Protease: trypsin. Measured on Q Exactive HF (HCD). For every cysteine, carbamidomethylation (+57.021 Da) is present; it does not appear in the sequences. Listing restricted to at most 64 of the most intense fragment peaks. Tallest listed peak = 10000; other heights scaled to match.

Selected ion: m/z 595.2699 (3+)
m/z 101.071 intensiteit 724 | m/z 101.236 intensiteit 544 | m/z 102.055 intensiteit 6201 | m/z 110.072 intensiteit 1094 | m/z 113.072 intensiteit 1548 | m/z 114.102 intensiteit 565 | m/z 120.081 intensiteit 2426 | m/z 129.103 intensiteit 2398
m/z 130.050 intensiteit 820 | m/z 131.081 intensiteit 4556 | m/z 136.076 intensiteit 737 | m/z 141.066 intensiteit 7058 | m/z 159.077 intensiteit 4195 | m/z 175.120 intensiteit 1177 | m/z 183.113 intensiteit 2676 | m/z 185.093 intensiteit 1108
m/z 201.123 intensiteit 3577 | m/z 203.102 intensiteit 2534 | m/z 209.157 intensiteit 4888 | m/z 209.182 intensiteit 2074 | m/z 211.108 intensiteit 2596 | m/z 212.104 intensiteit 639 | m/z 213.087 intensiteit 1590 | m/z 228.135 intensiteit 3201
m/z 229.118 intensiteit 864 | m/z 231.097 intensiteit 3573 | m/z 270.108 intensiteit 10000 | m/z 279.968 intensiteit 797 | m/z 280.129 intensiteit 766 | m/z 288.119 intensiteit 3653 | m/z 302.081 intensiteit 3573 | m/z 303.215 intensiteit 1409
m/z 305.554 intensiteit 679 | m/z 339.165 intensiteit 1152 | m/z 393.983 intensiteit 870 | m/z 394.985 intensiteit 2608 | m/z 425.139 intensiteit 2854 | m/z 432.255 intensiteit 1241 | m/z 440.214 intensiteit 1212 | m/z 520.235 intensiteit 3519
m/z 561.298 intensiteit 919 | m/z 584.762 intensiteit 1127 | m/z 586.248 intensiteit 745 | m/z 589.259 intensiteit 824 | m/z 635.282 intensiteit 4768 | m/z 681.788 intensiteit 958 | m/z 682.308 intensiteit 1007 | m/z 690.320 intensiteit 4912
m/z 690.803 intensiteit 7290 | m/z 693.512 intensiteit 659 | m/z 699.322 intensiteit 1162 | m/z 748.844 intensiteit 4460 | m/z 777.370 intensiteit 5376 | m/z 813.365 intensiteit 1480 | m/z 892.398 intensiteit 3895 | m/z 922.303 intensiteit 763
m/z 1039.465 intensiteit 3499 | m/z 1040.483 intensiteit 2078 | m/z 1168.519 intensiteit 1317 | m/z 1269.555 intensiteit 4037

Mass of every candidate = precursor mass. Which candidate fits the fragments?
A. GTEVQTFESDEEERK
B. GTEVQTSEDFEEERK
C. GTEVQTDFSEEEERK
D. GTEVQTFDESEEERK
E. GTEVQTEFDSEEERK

Choice E (GTEVQTEFDSEEERK). b and y ion matches: 13 for A, 12 for B, 12 for C, 13 for D and 16 for E.

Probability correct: 99%
Annotation: 303.22 [y(2)]; 432.26 [y(3)]; 561.30 [y(4)]; 777.37 [y(6)]; 1039.47 [y(8)]; 520.24 [y(8)++]; 1168.52 [y(9)]; 584.76 [y(9)++]; 1269.56 [y(10)]; 635.28 [y(10)++]; 699.32 [y(11)++]; 748.84 [y(12)++]; 813.37 [y(13)++]; 159.08 [b(2)]; 288.12 [b(3)]; 892.40 [b(8)]; 129.10 [y(1)-H2O]; 690.80 [y(11)-NH3++]; 141.07 [b(2)-H2O]; 270.11 [b(3)-H2O]; 131.08 [a(2)]; 589.26 [parent-H2O+++]; 201.12 [internal EV-CO]; 203.10 [internal TE-CO]; 211.11 [internal EV-H2O]; 213.09 [internal TE-H2O]; 228.14 [internal VQ]; 229.12 [internal EV]; 231.10 [internal TE]; 101.07 [Q immonium]; 102.06 [E immonium]; 120.08 [F immonium]